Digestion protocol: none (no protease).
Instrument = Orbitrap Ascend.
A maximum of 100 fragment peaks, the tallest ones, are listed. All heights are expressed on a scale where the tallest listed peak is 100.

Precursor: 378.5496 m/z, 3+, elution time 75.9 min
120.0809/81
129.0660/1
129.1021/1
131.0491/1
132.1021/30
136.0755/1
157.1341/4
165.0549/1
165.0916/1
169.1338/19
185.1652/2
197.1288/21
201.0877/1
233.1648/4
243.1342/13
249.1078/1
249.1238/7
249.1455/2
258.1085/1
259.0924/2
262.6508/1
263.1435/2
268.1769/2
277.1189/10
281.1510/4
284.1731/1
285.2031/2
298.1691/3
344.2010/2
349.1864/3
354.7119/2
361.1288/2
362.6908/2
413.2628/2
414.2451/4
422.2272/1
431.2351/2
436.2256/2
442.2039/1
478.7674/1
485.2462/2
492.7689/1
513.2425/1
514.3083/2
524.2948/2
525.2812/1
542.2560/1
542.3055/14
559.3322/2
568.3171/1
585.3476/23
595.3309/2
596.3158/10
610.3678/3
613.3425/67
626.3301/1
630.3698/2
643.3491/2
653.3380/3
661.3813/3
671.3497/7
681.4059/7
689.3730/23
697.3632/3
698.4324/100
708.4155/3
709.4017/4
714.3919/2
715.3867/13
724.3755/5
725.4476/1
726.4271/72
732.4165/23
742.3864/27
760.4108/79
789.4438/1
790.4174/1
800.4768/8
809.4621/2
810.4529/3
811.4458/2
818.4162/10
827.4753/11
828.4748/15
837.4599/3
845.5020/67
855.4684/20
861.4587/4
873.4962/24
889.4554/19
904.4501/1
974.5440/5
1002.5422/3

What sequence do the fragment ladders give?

A precursor at m/z 378.5496 with charge 3+ means a neutral mass of 1132.627 Da.

The b ladder begins at 1.007 (a proton) and is read from the N-terminus:
b2 285.2031: +284.1958 = a mass that would fit K + R
b3 413.2628: +128.0597 = Q
b4 542.3055: +129.0427 = E
b5 613.3425: +71.0370 = A
b6 726.4271: +113.0846 = L/I
b7 873.4962: +147.0691 = F
b8 1002.5422: +129.0460 = E
From the final b ion to the whole peptide (MH+ minus water): 113.08 = L/I

Result: <gap 284.1958>QEALFEL, incomplete where a mass is shown. Any L could be I.

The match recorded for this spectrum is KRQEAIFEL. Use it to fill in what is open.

Gap 284.1958 -> KR (284.196)
Total: 1132.624 Da calculated, 1132.627 Da from the precursor.

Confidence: confident, 99%
Peak annotations: Imm-F (120.0809); y1 (132.1021); y2-H2O (243.1342); b4-H2O 2+ (262.6508); b4-NH3 2+ (263.1435); b2-NH3 (268.1769); b2 (285.2031); b5-H2O 2+ (298.1691); b6-H2O 2+ (354.7119); b3 (413.2628); int. RQEA (485.2462); b8-H2O 2+ (492.7689); a4 (514.3083); b4-H2O (524.2948); b4-NH3 (525.2812); b4 (542.3055); a5 (585.3476); b5-H2O (595.3309); b5-NH3 (596.3158); b5 (613.3425); a6 (698.4324); b6-H2O (708.4155); b6-NH3 (709.4017); b6 (726.4271); a7 (845.5020); b7 (873.4962); a8 (974.5440); b8 (1002.5422)